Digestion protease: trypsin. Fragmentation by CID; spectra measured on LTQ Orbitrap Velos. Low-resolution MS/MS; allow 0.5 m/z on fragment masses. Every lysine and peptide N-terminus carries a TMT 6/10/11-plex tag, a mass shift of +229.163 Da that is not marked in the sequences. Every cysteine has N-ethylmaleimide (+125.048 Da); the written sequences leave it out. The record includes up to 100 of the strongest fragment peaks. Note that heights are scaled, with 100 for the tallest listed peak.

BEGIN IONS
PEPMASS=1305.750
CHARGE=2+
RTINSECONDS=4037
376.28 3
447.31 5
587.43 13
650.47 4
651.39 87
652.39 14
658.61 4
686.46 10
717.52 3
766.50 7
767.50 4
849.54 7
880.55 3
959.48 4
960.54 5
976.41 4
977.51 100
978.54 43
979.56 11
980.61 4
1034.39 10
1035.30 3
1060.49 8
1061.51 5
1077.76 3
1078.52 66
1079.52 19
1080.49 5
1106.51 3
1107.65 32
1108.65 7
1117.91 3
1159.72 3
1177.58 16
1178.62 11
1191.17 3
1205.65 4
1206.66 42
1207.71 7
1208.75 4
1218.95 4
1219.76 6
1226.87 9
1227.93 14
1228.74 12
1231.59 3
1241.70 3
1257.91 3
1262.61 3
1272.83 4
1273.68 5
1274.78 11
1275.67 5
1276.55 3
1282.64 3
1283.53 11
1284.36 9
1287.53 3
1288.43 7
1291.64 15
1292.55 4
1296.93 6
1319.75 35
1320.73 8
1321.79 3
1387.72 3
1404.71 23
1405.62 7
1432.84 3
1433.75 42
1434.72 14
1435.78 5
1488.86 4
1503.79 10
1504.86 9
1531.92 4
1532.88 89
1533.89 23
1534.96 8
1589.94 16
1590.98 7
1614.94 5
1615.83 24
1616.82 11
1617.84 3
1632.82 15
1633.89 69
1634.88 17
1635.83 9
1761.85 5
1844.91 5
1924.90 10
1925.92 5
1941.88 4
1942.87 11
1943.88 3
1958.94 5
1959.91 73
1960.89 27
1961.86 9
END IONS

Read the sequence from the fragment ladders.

The precursor is at m/z 1305.750, its charge is 2+, and its neutral mass is 2609.485 Da.

In the y series, reading runs from the C-terminus and begins at water plus a proton (19.018):
y1 376.28: +357.26 = K(+229.16)
y2 447.31: +71.03 = A
y4 651.39: +204.08 = tentatively F + G, or G + M(+15.99), order unknown
y5 766.50: +115.11 = D
y6 880.55: +114.05 = N
y7 977.51: +96.96 = P
y8 1078.52: +101.01 = T
y9 1177.58: +99.06 = V
y10 1291.64: +114.06 = N
y11 1404.71: +113.07 = L/I
y12 1503.79: +99.08 = V
y13 1632.82: +129.03 = E
y14 1761.85: +129.03 = E
y15 1924.90: +163.05 = Y
Interval from the last y ion to the full peptide (MH+): 685.59 = tentatively C(+125.05) + C(+125.05), or K(+229.16) + V, after taking off the terminal +229.16, order unknown

Start at 1.007 (a proton) and follow the b series from the N-terminus:
b1 587.43: +586.42 = K(+229.16) with the terminal +229.16
b2 686.46: +99.03 = V
b3 849.54: +163.08 = Y
b5 1107.65: +258.11 = tentatively E + E
b6 1206.66: +99.01 = V
b7 1319.75: +113.09 = L/I
b8 1433.75: +114.00 = N
b9 1532.88: +99.13 = V
b10 1633.89: +101.01 = T
b12 1844.91: +211.02 = tentatively N + P, order unknown
b13 1959.91: +115.00 = D

What the steps support is KVYEEVLNVTPND<204.08>AK; they leave the rest open. I and L are not distinguished.

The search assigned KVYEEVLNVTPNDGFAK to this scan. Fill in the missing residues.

The gap of 204.08 is GF, calculated 204.090.
Its calculated mass is 2609.467 Da, and the precursor gives 2609.485.

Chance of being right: 99%
Peak identities: 376.28 (y1) | 447.31 (y2) | 587.43 (b1) | 651.39 (y4) | 652.39 (y4 isotope) | 686.46 (b2) | 766.50 (y5) | 767.50 (y5 isotope) | 849.54 (b3) | 880.55 (y6) | 959.48 (y7-H2O) | 977.51 (y7) | 1060.49 (y8-H2O) | 1078.52 (y8) | 1079.52 (y8 isotope) | 1107.65 (b5) | 1108.65 (b5 isotope) | 1159.72 (y9-H2O) | 1177.58 (y9) | 1178.62 (y9 isotope) | 1206.66 (b6) | 1207.71 (b6 isotope) | 1273.68 (y10-H2O) | 1291.64 (y10) | 1292.55 (y10 isotope) | 1319.75 (b7) | 1320.73 (b7 isotope) | 1387.72 (y11-NH3) | 1404.71 (y11) | 1405.62 (y11 isotope) | 1433.75 (b8) | 1434.72 (b8 isotope) | 1503.79 (y12) | 1504.86 (y12 isotope) | 1532.88 (b9) | 1533.89 (b9 isotope) | 1614.94 (y13-H2O) | 1615.83 (y13-NH3 or b10-H2O) | 1632.82 (y13) | 1633.89 (b10) | 1634.88 (b10 isotope) | 1761.85 (y14) | 1844.91 (b12) | 1924.90 (y15) | 1925.92 (y15 isotope) | 1959.91 (b13) | 1960.89 (b13 isotope)